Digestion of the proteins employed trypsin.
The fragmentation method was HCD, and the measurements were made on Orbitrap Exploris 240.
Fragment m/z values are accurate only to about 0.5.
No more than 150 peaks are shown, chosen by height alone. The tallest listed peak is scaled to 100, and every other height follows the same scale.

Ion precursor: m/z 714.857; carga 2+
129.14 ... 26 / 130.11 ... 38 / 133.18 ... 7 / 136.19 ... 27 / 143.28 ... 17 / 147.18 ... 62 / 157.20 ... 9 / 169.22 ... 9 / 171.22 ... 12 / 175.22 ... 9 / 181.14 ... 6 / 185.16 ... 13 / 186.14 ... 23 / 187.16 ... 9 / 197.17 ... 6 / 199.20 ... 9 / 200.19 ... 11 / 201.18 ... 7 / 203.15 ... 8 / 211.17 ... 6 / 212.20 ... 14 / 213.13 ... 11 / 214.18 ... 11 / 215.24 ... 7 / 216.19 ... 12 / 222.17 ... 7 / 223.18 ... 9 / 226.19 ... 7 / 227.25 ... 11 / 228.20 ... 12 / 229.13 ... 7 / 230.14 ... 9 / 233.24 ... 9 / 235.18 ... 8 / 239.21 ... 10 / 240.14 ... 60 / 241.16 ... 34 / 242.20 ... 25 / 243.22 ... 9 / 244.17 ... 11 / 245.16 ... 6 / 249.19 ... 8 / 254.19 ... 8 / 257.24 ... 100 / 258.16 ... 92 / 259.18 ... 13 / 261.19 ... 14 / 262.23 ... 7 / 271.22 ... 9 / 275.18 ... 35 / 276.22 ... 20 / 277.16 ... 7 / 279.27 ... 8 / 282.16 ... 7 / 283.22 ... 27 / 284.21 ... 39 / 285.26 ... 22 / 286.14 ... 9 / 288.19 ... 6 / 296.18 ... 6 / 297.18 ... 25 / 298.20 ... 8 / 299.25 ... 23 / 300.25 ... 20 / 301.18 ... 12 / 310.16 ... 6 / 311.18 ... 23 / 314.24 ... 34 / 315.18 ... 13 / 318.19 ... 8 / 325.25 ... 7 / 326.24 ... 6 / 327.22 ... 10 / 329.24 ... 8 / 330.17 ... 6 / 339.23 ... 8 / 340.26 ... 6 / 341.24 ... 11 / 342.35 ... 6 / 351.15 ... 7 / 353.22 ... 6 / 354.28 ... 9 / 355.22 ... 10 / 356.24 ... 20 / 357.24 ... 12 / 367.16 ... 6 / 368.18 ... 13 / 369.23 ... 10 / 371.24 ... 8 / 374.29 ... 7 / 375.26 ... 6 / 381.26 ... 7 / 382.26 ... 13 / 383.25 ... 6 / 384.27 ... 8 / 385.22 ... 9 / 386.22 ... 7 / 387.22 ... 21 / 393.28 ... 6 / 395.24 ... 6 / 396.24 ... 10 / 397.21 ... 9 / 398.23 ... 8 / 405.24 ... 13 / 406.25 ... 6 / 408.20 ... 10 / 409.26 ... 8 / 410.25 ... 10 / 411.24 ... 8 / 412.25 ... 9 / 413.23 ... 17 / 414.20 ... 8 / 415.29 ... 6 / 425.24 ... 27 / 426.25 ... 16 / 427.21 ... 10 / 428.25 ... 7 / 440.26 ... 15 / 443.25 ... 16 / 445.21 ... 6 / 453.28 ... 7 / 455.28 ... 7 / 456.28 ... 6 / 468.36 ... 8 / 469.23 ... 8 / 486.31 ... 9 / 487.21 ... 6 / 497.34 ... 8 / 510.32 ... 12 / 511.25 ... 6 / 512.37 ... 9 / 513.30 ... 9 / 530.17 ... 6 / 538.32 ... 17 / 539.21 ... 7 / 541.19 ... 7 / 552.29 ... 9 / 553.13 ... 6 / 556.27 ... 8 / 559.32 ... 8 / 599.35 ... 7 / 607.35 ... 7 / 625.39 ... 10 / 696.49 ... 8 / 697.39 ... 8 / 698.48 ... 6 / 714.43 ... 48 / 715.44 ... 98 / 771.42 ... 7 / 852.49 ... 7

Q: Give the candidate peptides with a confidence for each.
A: EQGQISQVGGGIQQ (99%)

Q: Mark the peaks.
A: [(147.18, "y1"), (230.14, "a2"), (240.14, "b2-H2O"), (257.24, "y2-H2O"), (275.18, "y2"), (297.18, "b3-H2O"), (425.24, "b4-H2O"), (443.25, "b4"), (445.21, "y4"), (538.32, "b5-H2O"), (556.27, "b5"), (559.32, "y6"), (625.39, "b6-H2O"), (771.42, "b7"), (852.49, "b8-H2O")]

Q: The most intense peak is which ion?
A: m/z 257.24 is y2-H2O: the last 2 residues (QQ), charge 1+ after loss of water.

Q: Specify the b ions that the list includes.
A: b4, b5 and b7.

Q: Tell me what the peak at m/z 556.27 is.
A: m/z 556.27, ion b5, the first 5 residues (EQGQI), charge 1+.

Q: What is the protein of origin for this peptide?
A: Hexamerin 110 (Hex110, A0A7M6UMR7), residues 682 to 695.